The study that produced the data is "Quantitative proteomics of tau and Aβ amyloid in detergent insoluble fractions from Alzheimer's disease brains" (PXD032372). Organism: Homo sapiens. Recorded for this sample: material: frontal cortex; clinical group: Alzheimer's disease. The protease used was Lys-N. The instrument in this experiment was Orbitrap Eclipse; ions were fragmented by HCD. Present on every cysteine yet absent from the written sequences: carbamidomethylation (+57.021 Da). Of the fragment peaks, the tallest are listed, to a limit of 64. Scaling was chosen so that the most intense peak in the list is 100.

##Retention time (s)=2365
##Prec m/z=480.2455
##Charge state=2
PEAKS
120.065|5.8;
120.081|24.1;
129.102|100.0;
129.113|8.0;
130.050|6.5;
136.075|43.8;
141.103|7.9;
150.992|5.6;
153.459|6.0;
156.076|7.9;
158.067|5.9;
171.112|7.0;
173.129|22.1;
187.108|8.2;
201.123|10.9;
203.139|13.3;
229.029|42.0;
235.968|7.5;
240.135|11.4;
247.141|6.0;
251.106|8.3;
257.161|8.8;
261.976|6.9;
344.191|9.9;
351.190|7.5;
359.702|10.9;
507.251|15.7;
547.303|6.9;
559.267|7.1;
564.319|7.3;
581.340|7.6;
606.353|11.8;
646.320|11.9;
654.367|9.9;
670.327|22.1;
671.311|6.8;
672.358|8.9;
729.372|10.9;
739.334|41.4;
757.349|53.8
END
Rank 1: KQSYYSIA (confidence 99%)
Modified residues: none | Bond coverage: 5 of 7 | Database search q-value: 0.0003 | Protein: Cullin-associated NEDD8-dissociated protein 1 (CAND1, Q86VP6) | Measured neutral mass: 958.476 Da | Stretches of unproven order: K1-Q2, I7-A8
Peak assignments: immonium Y = 136.075; y2 = 203.139; b2-NH3 = 240.135; b2 = 257.161; b3 = 344.191; b4 = 507.251; b5 = 670.327; b6-H2O = 739.334; b6 = 757.349